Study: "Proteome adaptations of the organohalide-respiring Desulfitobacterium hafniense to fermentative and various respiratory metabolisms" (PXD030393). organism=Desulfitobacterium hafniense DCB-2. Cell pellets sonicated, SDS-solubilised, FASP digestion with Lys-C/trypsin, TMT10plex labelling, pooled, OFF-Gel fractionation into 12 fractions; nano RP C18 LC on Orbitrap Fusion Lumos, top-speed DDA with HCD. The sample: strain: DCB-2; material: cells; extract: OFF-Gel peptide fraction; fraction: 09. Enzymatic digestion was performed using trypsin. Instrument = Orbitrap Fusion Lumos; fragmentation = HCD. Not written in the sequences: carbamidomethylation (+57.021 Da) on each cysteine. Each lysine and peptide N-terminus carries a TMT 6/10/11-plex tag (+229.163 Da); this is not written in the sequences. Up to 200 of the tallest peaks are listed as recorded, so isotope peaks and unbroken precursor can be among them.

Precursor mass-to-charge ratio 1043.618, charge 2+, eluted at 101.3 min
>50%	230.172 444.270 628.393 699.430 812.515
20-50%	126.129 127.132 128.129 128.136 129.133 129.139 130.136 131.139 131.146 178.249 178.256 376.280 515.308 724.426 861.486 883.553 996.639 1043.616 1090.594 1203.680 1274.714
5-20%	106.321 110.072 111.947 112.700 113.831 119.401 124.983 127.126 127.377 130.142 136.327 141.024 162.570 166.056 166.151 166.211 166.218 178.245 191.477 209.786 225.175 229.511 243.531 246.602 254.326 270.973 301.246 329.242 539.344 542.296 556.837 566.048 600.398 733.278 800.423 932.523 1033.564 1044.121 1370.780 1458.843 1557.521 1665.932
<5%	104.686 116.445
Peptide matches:
1. VDALAIAIGTAHGQYK 0.99
Modifications: only the fixed ones
Chemical formula: C89[13C]8H158N22[15N]2O26
Calculated monoisotopic mass: 2085.1988 Da
Share of listed intensity explained: 78%
Backbone bonds with an ion: 14 of 15
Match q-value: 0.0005
From protein: Fructose-1,6-bisphosphate aldolase, class II (Dhaf_4839, B8FZ82)
Observed mass: 2085.221 Da
Marked peaks: 376.280 (y_1), 539.344 (y_2), 724.426 (y_4), 861.486 (y_5), 932.523 (y_6), 1033.564 (y_7), 1090.594 (y_8), 1203.680 (y_9), 1274.714 (y_10), 1458.843 (y_12), 329.242 (b_1), 444.270 (b_2), 515.308 (b_3), 628.393 (b_4), 699.430 (b_5), 812.515 (b_6), 883.553 (b_7), 996.639 (b_8), 1370.780 (y_11-NH3), 301.246 (a_1), 600.398 (a_4), 1043.616 (parent(2+)), 110.072 (immonium H), 230.172 (tag ion), 126.129 (tag reporter), 127.126 (tag reporter), 127.132 (tag reporter), 128.129 (tag reporter), 128.136 (tag reporter), 129.133 (tag reporter), 129.139 (tag reporter), 130.136 (tag reporter), 130.142 (tag reporter), 131.139 (tag reporter), 131.146 (tag reporter), 1044.121 (parent(2+) M+1)